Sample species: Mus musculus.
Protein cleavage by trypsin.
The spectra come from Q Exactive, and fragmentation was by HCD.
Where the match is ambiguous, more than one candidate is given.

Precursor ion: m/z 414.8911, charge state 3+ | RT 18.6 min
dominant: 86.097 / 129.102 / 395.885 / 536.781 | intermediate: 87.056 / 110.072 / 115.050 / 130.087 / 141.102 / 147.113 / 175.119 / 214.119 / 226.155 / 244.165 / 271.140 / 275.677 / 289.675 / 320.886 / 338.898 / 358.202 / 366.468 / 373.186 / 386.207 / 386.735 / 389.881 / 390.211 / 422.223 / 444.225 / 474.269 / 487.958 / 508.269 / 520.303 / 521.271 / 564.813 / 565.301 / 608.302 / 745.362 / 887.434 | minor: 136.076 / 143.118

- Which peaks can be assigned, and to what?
  86.097: immonium L/I
87.056: immonium N
110.072: immonium H
129.102: y1-H2O
130.087: y1-NH3
136.076: immonium Y
147.113: y1
226.155: y2-H2O
244.165: y2
373.186: y6^2
444.225: y8^2
521.271: y4
608.302: y5
745.362: y6
887.434: y8

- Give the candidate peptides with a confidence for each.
  LK[GG]AAHSYNPK
Confidence: 0.99